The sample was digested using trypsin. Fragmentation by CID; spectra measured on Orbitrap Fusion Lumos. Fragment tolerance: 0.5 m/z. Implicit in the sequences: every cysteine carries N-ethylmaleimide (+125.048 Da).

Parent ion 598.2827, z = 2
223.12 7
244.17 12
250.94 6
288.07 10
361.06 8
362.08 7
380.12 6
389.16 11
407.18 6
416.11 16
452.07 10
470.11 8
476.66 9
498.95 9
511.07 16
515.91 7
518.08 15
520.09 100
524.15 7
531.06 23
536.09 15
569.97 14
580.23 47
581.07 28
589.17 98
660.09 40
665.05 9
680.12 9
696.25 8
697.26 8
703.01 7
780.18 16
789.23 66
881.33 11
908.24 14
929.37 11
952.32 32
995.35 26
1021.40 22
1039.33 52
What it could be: {"GVSYEEDGAIR": "firm"}
Modified residues: none; Molecular formula: C50H78N14O20; Calculated mass: 1194.5517 Da; Explained intensity: 70%; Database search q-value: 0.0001
Peak labels:
520.09	y9 2+
589.17	precursor-H2O 2+
789.23	y7
1039.33	y9
660.09	y6
952.32	y8
531.06	y5
1021.40	b10
416.11	y4
780.18	b7
536.09	b5
518.08	b5-H2O
908.24	b9
569.97	y10 2+
244.17	b3
389.16	b4-H2O
288.07	y2
665.05	b6
476.66	y8 2+
407.18	b4